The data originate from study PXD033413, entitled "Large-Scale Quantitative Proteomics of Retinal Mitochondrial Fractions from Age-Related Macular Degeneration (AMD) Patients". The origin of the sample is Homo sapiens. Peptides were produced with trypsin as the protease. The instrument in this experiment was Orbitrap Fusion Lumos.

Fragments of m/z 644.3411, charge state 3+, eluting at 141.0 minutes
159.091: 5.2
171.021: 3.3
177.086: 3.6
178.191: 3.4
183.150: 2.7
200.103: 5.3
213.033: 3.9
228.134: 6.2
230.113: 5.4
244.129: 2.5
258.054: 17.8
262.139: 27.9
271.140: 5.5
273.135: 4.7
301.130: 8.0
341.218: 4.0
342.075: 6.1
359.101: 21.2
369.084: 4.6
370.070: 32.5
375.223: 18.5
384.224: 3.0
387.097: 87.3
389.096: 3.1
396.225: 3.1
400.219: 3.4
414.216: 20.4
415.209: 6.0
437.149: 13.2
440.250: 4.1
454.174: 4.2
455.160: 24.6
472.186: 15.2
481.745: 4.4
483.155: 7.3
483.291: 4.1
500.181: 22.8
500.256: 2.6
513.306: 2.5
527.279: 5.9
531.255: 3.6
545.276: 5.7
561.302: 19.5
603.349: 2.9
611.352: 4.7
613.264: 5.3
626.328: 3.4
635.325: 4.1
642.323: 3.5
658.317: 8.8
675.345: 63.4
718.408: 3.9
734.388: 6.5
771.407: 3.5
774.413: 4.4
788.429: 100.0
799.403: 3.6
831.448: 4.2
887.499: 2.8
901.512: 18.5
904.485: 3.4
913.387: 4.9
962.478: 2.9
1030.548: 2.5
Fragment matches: y2 +AS (177.09), b2 +AQ (200.10), b3 +A (271.14), b4 +L (384.22), b5 +V (483.29), b6 +Q (611.35), b7 +Y (774.41), b8 +L (887.50), y3-H2O (230.11)
Hits:
* AQALVQYLEEPLTQVAAS (prob. 90%)
Molecular formula: C86H139N21O29 | Error: -1.7 ppm | Matched intensity: 5% | Bond coverage: 8 of 17 | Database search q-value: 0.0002 | Taxon: Homo sapiens | Order not fixed by the main ion series: A1-Q2, E9-A16, A17-S18